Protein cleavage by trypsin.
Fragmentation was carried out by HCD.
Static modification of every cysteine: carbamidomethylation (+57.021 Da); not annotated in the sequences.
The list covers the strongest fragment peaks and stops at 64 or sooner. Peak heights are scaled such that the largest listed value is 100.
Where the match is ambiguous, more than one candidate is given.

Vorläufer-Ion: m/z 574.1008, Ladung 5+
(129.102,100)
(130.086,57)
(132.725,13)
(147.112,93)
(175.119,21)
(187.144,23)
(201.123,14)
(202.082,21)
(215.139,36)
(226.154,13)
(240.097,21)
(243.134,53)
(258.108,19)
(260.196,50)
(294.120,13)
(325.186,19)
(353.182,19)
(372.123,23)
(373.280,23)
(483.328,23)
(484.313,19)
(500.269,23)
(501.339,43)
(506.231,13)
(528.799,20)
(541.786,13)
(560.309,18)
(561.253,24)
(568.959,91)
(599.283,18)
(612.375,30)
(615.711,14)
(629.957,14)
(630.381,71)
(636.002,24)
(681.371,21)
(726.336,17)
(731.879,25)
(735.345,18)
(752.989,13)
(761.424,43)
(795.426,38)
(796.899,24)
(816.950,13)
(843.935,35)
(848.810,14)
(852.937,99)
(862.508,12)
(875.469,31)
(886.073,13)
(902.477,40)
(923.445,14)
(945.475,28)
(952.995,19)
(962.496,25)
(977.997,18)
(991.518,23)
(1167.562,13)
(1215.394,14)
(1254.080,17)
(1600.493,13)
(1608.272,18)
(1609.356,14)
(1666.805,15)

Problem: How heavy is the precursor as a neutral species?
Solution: The calculation (m/z − 1.00728) × 5 returns 2865.468 Da.

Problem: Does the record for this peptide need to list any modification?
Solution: None to report.

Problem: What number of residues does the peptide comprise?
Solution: The peptide is 24 residues long.

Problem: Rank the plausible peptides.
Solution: LEKEKSEFKLELDDVTSNMEQIIK (0.99)

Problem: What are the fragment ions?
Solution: y1-H2O+ at 129.10; b14++ at 852.94; y1+ at 147.11; b14+++ at 568.96; y5+ at 630.38; y1-NH3+ at 130.09; b2+ at 243.13; y2+ at 260.20; y6+ at 761.42; y4+ at 501.34; b15++ at 902.48; b13++ at 795.43; a2+ at 215.14; b14-H2O++ at 843.94; y7+ at 875.47; y5-H2O+ at 612.38; y8-NH3+ at 945.48; y8+ at 962.50; b8+ at 991.52; y3+ at 373.28; y4-H2O+ at 483.33; b4+ at 500.27; y3++ at 187.14; EQ-H2O internal at 240.10; SN internal at 202.08; b11++ at 681.37; b16++ at 953.00; EQ internal at 258.11; y4-NH3+ at 484.31; b9++ at 560.31; VT internal at 201.12

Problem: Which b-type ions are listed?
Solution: b2, b4, b8, b9, b11, b13, b14, b15 and b16.

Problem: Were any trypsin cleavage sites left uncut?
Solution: 3, C-terminal to K3, K5 and K9.

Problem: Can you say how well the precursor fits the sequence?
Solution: Calculated m/z 574.1009 implies an error of -0.2 ppm.